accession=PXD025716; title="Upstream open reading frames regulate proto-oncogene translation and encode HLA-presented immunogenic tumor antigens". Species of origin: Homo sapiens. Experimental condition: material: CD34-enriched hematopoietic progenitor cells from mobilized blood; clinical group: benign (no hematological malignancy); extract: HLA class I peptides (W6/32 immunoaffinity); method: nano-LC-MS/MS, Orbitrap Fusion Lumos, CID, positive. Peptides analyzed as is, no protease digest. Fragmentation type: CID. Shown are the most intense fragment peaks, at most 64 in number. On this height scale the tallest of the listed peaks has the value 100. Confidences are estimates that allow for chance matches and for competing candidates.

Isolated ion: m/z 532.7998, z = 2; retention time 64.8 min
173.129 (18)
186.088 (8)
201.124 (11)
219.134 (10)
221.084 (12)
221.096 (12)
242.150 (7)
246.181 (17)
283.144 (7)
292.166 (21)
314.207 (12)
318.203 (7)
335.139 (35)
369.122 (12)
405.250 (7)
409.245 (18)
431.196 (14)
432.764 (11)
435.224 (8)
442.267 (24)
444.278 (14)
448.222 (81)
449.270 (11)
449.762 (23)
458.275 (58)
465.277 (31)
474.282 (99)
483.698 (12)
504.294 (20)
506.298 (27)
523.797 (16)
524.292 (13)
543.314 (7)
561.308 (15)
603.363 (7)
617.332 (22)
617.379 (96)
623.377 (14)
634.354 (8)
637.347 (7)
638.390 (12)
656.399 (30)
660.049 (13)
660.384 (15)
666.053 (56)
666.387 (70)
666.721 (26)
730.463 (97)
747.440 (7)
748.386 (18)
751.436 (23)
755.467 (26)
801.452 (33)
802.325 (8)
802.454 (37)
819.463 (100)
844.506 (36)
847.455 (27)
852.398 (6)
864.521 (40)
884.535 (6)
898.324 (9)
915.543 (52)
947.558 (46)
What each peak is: 221.096 y2+, 335.139 y3+, 431.196 y4-NH3+, 448.222 y4+, 449.270 b8-H2O++, 449.762 b8-NH3++, 458.275 b8++, 504.294 b4+, 523.797 prec-H2O++, 524.292 prec-NH3++, 561.308 y5+, 617.379 b5+, 730.463 b6+, 844.506 b7+, 915.543 b8+
Potential peptides:
1. SRFLIINAM, probability 99%
Modifications: none
Monoisotopic mass: 1063.5848 Da
Likely co-fragmented peptide: SLLQTLYKV (2+), giving 201.124 b2+, 246.181 y2+, 314.207 b3+, 409.245 y3+, 442.267 b4+, 543.314 b5+, 623.377 y5+, 656.399 b6+, 751.436 y6+, 819.463 b7+, 864.521 y7+, 947.558 b8+